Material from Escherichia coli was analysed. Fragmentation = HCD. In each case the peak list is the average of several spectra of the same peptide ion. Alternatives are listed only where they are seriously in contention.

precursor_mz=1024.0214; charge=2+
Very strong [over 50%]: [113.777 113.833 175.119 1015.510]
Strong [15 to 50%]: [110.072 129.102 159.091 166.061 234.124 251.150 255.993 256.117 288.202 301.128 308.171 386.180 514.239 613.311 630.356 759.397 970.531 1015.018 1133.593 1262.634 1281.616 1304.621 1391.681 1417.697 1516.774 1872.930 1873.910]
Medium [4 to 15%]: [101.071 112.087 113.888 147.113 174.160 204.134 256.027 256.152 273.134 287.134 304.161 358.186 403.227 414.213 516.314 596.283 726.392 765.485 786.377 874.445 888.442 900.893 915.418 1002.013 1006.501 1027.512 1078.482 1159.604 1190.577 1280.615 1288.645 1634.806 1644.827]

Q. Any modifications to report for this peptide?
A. No, there is none to report.

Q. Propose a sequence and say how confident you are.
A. {"AGAWQVINYREENLVER": "99%"}

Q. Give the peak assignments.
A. 175.12 y1, 1015.51 p-17^2, 1417.70 b12, 159.09 imm. W, 630.36 y5, 1015.02 p-18^2, 1872.93 b16, 1304.62 y10-17, 1873.91 b16+i, 613.31 b6, 759.40 y6, 514.24 b5, 1516.77 y12-17, 386.18 b4, 414.21 int. WQV, 888.44 y7, 1288.65 b11, 358.19 a4, 1644.83 b14, 403.23 y3, 1190.58 y9-17, 304.16 y2, 1027.51 y8-17, 516.31 y4, 726.39 b7, 287.13 y2-17, 596.28 b6-17, 112.09 imm. R-17, 1159.60 b10, 101.07 a2

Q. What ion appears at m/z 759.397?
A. Ion: y6. m/z: 759.397. Corresponds to the last 6 residues (ENLVER), charge 1+.

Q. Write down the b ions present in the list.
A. b4, b5, b6, b7, b10, b11, b12, b14 and b16.

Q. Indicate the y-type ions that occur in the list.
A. y1, y2, y3, y4, y5, y6 and y7.